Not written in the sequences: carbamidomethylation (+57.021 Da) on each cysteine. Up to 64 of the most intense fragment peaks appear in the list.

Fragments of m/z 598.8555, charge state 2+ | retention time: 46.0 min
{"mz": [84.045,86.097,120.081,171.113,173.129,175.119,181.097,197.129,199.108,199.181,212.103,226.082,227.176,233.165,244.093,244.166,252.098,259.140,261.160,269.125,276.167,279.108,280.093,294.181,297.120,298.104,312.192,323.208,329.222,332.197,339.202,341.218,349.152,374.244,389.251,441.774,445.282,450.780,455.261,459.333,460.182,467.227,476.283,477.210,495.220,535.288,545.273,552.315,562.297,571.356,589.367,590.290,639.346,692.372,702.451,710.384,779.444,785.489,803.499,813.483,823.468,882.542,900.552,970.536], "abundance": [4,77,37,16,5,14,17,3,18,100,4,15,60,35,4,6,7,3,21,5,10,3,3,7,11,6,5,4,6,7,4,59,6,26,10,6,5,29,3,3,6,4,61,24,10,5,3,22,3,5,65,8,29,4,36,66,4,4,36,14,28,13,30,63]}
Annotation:
| m/z | ion |
|---|---|
| 244.166 | y(2) +PK |
| 341.218 | y(3) +P |
| 455.261 | y(4) +N |
| 552.315 | y(5) +P |
| 639.346 | y(6) +S |
| 710.384 | y(7) +A |
| 823.468 | y(8) +L |
| 970.536 | y(9) +F |
| 227.176 | b(2) +LI |
| 374.244 | b(3) +F |
| 323.208 | y(3)-18 |
| 535.288 | y(5)-17 |
| 692.372 | y(7)-18 |
| 199.181 | a(2) |
| 212.103 | internal-PN |
| 233.165 | internal-IF-28 |
| 261.160 | internal-IF |
| 332.197 | internal-FLA |
| 445.282 | internal-IFLA |
| 86.097 | Imm-L/I |
| 120.081 | Imm-F |
Proposed peptide: LIFLASPNPPK
Conf.: 0.99
Modified residues: none
Formula: C58H93N13O14
Intensity explained: 55%
Bonds covered: 8 of 10
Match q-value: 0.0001
Source protein: Histidinol-phosphate aminotransferase (hisC, P73807)
Location: 145-155
Precursor neutral mass: 1195.696 Da

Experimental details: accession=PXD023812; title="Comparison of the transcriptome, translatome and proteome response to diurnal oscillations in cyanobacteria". Taxonomy: Synechocystis sp. PCC 6803 substr. GT-I. Bead-beating lysis in 8 M urea/TEAB, DTT/CAA reduction-alkylation, Lys-C then trypsin digestion, C18 Sep-Pak cleanup; nanoLC on 50 cm C18 column, 90 min gradient, Q Exactive HF data-dependent Top 8 acquisition. Conditions of this sample: strain: PCC 6803 substrain GT-I; material: cells; medium: BG-11; setting: turbidostat photobioreactor, artificial day-night light regime, 7% CO2. Digestion protease: trypsin. MS instrument: Q Exactive HF | fragmentation: HCD.